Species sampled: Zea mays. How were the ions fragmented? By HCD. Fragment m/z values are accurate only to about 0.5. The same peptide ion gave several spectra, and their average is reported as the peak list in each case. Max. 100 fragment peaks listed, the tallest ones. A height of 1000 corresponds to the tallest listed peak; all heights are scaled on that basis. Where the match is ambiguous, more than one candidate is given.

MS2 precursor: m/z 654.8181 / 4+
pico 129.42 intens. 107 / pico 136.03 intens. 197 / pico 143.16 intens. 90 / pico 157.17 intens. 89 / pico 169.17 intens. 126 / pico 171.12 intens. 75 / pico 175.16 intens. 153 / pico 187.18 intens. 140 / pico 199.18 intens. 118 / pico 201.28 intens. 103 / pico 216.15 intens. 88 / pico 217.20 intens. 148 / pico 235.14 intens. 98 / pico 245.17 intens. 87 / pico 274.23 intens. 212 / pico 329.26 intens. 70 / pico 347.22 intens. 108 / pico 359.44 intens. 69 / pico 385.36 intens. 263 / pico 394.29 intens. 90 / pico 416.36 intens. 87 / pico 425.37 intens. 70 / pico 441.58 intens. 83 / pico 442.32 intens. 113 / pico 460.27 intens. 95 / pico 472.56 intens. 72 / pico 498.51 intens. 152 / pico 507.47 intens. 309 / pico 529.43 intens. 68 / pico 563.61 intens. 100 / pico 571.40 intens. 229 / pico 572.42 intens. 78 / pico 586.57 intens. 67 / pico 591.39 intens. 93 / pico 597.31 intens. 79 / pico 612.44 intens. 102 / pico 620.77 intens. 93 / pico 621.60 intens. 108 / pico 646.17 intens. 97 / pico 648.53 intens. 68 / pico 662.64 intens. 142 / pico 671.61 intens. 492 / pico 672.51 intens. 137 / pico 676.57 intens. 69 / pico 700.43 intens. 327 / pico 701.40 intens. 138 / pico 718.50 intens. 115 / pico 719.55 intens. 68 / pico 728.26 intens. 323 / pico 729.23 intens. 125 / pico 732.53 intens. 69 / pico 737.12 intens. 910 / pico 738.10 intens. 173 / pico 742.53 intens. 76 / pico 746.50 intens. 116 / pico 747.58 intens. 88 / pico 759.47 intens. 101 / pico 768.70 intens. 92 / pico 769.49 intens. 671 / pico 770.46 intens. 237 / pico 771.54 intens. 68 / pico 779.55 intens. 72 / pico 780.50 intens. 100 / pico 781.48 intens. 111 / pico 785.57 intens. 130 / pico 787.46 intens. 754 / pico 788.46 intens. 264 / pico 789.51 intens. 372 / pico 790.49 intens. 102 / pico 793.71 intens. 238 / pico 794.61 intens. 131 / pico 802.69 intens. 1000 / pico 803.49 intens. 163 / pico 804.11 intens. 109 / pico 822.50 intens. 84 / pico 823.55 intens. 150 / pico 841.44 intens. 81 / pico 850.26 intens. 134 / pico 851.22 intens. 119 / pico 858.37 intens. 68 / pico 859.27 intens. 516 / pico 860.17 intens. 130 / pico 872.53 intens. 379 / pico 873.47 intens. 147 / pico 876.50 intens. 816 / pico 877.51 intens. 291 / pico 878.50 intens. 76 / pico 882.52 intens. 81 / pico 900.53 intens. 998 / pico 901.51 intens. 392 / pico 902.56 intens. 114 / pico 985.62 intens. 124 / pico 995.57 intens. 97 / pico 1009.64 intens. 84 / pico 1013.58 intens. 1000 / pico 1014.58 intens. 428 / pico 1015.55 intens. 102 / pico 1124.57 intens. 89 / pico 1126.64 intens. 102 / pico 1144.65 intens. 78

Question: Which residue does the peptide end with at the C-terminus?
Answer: Arginine, symbol R.

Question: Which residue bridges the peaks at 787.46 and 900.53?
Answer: It works out to 113.07, which fits leucine or isoleucine (L/I) (residue mass 113.08).

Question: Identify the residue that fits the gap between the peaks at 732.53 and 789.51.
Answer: With a residue mass of 57.02, glycine (G) matches the gap of 56.98.

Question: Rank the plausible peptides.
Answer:
1. RVEGEESLLMMTNLHSGSQNEVR - secure

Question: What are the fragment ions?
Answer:
mz,ion
157.17,y(1)-H2O
175.16,y(1)
274.23,y(2)
385.36,b(3)
394.29,b(7)++
425.37,b(4)-NH3
442.32,b(4)
507.47,b(9)++ or y(9)++
571.40,b(5)
572.42,b(5) 13C
671.61,y(12)++
700.43,b(6)
701.40,b(6) 13C
732.53,y(6)
737.12,y(13)++
759.47,a(7)
769.49,b(7)-H2O
787.46,b(7)
788.46,b(7) 13C
789.51,y(7)
790.49,y(7) 13C
802.69,y(14)++ or b(14)++
859.27,y(15)++
872.53,a(8)
876.50,y(8)
877.51,y(8) 13C
882.52,b(8)-H2O
900.53,b(8)
901.51,b(8) 13C
985.62,a(9)
995.57,b(9)-H2O or y(9)-H2O
1013.58,y(9) or b(9)
1126.64,y(10)
1144.65,b(10)

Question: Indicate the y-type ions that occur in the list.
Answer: y1, y2, y6, y7, y8, y10, y12, y13 and y15.

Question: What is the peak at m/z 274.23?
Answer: You are looking at y(2) at m/z 274.23, which corresponds to the last 2 residues (VR), charge 1+.

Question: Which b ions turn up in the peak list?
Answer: b3, b4, b5, b6, b7, b8 and b10.